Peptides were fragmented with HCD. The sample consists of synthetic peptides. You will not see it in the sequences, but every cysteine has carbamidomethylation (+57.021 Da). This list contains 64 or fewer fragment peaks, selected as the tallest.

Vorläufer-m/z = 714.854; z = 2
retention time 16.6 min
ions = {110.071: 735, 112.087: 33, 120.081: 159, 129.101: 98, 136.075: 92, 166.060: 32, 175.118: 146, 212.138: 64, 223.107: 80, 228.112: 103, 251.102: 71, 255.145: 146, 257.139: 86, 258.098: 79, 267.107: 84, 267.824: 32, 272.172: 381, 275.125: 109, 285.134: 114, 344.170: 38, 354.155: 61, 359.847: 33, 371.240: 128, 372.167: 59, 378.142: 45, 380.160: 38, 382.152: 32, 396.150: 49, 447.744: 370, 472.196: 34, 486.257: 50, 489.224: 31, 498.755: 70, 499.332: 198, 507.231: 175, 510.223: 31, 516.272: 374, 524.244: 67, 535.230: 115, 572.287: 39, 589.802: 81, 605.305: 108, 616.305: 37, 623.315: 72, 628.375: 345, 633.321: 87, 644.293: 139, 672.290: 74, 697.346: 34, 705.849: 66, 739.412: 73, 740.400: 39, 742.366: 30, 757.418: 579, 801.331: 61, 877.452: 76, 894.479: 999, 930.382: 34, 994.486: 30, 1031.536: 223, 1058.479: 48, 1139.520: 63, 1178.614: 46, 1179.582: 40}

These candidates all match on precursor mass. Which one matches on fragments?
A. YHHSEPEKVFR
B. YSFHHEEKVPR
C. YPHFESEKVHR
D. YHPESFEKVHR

B fits best. In terms of matched b and y ions, the counts are 2 for A, 19 for B, 4 for C and 4 for D.

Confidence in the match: confident, 99%
What each peak is:
  110.071 imm. H
  112.087 imm. R-NH3
  120.081 imm. F
  136.075 imm. Y
  175.118 y(1)
  223.107 a(2)
  251.102 b(2)
  255.145 y(2)-NH3
  257.139 FH-CO internal
  267.107 HE internal
  272.172 y(2)
  275.125 HH internal
  285.134 FH internal
  354.155 SFH-H2O internal
  371.240 y(3)
  372.167 SFH internal
  378.142 HEE-H2O internal
  380.160 b(3)-H2O
  396.150 HEE internal
  447.744 y(7)++
  486.257 EEKV internal
  499.332 y(4)
  507.231 a(4)
  516.272 y(8)++
  524.244 HEEK internal
  535.230 b(4)
  589.802 y(9)++
  628.375 y(5)
  633.321 y(10)++
  644.293 a(5)
  672.290 b(5)
  705.849 precursor-H2O++
  739.412 y(6)-H2O
  740.400 y(6)-NH3
  757.418 y(6)
  801.331 b(6)
  877.452 y(7)-NH3
  894.479 y(7)
  930.382 b(7)
  1031.536 y(8)
  1058.479 b(8)
  1139.520 b(9)-H2O
  1178.614 y(9)